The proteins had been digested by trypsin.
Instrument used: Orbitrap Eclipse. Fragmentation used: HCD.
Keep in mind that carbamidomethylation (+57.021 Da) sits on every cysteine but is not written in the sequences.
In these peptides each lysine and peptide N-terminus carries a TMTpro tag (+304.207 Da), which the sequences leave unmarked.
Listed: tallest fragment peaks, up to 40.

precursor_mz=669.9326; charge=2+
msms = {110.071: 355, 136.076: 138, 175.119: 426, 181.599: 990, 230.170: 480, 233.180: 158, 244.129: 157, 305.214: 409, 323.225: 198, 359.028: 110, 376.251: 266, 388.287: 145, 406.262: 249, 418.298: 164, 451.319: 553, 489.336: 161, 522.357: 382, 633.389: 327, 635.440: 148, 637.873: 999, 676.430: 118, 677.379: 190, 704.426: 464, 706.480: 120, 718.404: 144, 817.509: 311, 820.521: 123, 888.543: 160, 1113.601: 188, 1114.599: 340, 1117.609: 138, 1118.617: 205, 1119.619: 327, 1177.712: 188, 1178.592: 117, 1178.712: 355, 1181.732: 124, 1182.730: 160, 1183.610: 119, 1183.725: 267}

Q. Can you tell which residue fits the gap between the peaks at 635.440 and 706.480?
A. The match is alanine (A): gap 71.040, residue mass 71.037.

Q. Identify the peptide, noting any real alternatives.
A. TLNAIAK (firm)

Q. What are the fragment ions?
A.
  305.214 whole tag
  406.262 b1
  451.319 y1
  522.357 y2
  633.389 b3
  635.440 y3
  676.430 a4
  704.426 b4
  706.480 y4
  817.509 b5
  820.521 y5
  888.543 b6

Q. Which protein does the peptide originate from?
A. Copper homeostasis protein cutC homolog (Cutc, Q9D8X1), residues 262 to 268.

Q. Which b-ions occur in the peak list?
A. b1, b3, b4, b5 and b6.

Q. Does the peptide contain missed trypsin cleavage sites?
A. None were missed.

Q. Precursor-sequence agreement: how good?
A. Since the calculated m/z is 669.9337, the error works out to -1.6 ppm.